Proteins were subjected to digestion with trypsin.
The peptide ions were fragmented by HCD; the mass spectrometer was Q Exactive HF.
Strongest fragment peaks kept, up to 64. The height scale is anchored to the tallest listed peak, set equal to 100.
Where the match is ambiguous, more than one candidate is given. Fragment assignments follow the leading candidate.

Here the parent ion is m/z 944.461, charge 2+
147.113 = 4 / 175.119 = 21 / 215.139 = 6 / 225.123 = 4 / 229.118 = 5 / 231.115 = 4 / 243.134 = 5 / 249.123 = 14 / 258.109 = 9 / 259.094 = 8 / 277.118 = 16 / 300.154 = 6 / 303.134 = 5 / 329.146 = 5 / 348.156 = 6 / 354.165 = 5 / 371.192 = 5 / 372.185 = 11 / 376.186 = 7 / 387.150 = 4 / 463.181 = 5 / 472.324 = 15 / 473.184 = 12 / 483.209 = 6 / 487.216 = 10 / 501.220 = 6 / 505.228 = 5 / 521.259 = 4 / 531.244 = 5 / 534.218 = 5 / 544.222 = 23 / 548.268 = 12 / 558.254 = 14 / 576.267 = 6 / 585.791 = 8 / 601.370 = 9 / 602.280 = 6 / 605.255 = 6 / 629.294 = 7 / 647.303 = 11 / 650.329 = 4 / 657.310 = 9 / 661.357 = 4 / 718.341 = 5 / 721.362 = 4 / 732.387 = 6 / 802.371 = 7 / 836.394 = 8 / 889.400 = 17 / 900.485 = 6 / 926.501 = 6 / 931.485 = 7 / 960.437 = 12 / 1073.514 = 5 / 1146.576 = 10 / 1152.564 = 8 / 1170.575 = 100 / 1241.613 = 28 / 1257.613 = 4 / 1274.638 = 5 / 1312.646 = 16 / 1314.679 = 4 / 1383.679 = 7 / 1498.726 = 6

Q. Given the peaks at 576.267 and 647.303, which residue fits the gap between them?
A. The gap equals 71.036 and corresponds to alanine (A), which has a residue mass of 71.037.

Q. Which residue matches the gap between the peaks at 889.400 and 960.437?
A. The gap comes to 71.037. The residue that fits is alanine (A), residue mass 71.037.

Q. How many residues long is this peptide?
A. 19 residues in total.

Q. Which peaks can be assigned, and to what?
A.
* 147.113 = y1+
* 229.118 = internal LD
* 249.123 = a2+
* 258.109 = internal DAA
* 277.118 = b2+
* 300.154 = internal LDA
* 329.146 = internal DAAA
* 371.192 = internal LDAA
* 376.186 = internal FLD
* 487.216 = b4-H2O+
* 505.228 = b4+
* 521.259 = y5+
* 548.268 = a5+
* 558.254 = b5-H2O+
* 576.267 = b5+
* 585.791 = y12++
* 629.294 = b6-H2O+
* 647.303 = b6+
* 718.341 = b7+
* 802.371 = y8+
* 889.400 = y9+
* 960.437 = y10+
* 1073.514 = y11+
* 1152.564 = y12-H2O+
* 1170.575 = y12+
* 1241.613 = y13+
* 1312.646 = y14+
* 1383.679 = y15+
* 1498.726 = y16+

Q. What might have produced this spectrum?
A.
* EFLDAAAPLASGSHADSTK	99%

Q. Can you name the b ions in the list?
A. b2, b4, b5, b6 and b7.

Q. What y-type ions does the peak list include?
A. y1, y5, y8, y9, y10, y11, y12, y13, y14, y15 and y16.

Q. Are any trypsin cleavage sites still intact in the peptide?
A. None were missed.

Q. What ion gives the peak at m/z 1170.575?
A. For m/z 1170.575, the assignment is y12+: the last 12 residues (PLASGSHADSTK), charge 1+.